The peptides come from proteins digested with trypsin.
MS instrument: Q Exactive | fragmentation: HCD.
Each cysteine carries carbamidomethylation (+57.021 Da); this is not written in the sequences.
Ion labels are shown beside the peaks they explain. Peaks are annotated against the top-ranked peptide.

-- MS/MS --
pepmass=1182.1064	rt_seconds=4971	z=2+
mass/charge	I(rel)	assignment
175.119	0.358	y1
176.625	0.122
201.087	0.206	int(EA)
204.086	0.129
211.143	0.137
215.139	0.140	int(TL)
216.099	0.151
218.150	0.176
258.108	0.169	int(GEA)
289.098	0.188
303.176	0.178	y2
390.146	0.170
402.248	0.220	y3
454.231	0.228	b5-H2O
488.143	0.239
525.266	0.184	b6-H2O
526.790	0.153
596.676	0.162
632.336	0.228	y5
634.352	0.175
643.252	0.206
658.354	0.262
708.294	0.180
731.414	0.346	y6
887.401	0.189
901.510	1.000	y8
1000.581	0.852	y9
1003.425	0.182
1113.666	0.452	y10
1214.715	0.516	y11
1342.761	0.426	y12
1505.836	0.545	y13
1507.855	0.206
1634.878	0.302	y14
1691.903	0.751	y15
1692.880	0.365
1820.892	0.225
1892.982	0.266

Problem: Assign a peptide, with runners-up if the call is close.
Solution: ATLGEAEGEYQTIVGLVTEVQR - very high

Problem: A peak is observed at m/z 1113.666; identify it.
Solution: You are looking at y10 at m/z 1113.666, which corresponds to the last 10 residues (IVGLVTEVQR), charge 1+.

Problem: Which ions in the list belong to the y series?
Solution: y1, y2, y3, y5, y6, y8, y9, y10, y11, y12, y13, y14 and y15.

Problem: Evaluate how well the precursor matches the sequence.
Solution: A theoretical m/z of 1182.1081 puts the error at -1.4 ppm.